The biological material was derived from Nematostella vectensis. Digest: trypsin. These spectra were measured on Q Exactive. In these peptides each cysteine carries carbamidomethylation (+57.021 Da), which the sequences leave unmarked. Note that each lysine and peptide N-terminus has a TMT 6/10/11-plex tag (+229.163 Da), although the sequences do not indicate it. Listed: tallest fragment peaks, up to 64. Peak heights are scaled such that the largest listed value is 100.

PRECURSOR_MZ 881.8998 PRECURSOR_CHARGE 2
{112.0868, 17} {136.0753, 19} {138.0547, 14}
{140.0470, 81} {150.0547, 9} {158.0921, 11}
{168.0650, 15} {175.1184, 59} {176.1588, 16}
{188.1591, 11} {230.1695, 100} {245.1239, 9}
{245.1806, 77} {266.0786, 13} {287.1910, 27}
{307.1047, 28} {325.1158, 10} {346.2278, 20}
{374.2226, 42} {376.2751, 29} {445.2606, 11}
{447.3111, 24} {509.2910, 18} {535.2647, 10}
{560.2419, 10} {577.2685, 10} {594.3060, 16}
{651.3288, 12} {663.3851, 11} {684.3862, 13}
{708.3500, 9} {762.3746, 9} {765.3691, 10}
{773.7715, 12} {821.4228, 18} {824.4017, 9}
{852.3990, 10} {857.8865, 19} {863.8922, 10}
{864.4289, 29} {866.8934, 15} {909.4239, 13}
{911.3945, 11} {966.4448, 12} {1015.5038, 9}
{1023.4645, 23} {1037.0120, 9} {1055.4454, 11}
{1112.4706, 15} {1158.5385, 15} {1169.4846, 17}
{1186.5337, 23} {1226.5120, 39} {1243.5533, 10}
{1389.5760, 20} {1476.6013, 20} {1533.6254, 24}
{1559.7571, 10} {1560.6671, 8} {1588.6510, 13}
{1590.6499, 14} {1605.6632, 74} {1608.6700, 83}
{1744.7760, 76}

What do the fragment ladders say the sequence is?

The precursor at m/z 881.8998 with charge 2+ has a neutral mass of 1761.785 Da.

y-ion ladder, read starting at the C-terminus, from H2O plus a proton (19.018):
y1 175.1184: +156.1006 = R
y? 577.2685: +402.1501 = residues not identified by this step
y? 911.3945: +334.1260 = residues not identified by this step
y? 1055.4454: +144.0509 = a gap that may be G + S (this step gives no order)
y? 1112.4706: +57.0252 = G
y? 1169.4846: +57.0140 = G
y? 1226.5120: +57.0274 = G
y? 1389.5760: +163.0640 = Y
y? 1476.6013: +87.0253 = S
MH+ - last y ion: 286.19 = G with the terminal +229.16

The b-ion series, read from the N-terminus, with a start of 1.007 (one proton):
b1 287.1910: +286.1837 = G with the terminal +229.16
b2 374.2226: +87.0316 = S
b4 594.3060: +220.0834 = a gap that may be G + Y (this step gives no order)
b5 651.3288: +57.0228 = G
b6 708.3500: +57.0212 = G
b7 765.3691: +57.0191 = G
b8 852.3990: +87.0299 = S
b9 909.4239: +57.0249 = G
b10 966.4448: +57.0209 = G
b11 1023.4645: +57.0197 = G
b12 1186.5337: +163.0692 = Y
b13 1243.5533: +57.0196 = G

From b 1243.5533, y 175.1184 and the neutral mass: 345.13 = residues not identified by this step

What the steps support is GSYGGGGSGGGYG{345.13}R; they leave the rest open.

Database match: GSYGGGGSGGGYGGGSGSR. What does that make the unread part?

345.13 = GGSGS (calculated 345.128)
The whole peptide comes to 1761.787 Da, against 1761.785 measured.

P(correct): 99%
What each peak is:
imm R-NH3: 112.0868
imm Y: 136.0753
y1-NH3: 158.0921
y1: 175.1184
intact tag: 230.1695
y2-NH3: 245.1239
b1: 287.1910
a2: 346.2278
b2: 374.2226
a3: 509.2910
y7-NH3: 560.2419
y7: 577.2685
b4: 594.3060
b5: 651.3288
b6: 708.3500
b7: 765.3691
b8: 852.3990
b9: 909.4239
y11: 911.3945
b10: 966.4448
b11: 1023.4645
y13: 1055.4454
y14: 1112.4706
a12: 1158.5385
y15: 1169.4846
b12: 1186.5337
y16: 1226.5120
b13: 1243.5533
y17: 1389.5760
y18: 1476.6013